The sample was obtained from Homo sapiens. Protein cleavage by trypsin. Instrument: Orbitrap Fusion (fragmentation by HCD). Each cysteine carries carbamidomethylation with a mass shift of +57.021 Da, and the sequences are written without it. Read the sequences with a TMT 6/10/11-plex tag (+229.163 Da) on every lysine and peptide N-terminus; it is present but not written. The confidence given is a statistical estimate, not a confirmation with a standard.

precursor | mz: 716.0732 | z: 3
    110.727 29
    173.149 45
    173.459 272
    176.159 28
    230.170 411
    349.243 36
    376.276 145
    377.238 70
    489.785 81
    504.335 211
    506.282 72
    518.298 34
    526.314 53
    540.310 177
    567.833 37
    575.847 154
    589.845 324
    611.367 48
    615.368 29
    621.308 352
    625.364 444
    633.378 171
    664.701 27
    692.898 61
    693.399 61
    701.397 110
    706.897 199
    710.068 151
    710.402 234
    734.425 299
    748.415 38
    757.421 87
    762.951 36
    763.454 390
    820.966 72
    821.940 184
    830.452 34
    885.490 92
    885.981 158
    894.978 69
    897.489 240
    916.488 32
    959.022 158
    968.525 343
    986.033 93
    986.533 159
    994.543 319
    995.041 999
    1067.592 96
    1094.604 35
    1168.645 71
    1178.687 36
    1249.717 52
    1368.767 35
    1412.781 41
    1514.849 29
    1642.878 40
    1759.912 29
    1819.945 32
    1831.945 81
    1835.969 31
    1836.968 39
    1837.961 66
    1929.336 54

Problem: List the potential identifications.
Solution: FEDKTVAYTEQK
How sure: 99%

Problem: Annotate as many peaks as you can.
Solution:
230.17,whole tag
349.24,a1
376.28,y1
377.24,b1
489.79,b4²⁺
504.34,y2
506.28,b2
540.31,b5²⁺
589.85,b6²⁺
615.37,y3-H2O
621.31,b3
625.36,b7²⁺
633.38,y3
706.90,b8²⁺
710.07,p-H2O³⁺
710.40,p-NH3³⁺
734.43,y4
748.42,b9-H2O²⁺
757.42,b9²⁺
763.45,y9²⁺
820.97,y10²⁺
821.94,b10²⁺
885.49,y11²⁺
897.49,y5
968.53,y6
1067.59,y7
1168.65,y8
1178.69,b6
1249.72,b7
1412.78,b8
1642.88,b10

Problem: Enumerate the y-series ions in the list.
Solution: y1, y2, y3, y4, y5, y6, y7, y8, y9, y10 and y11.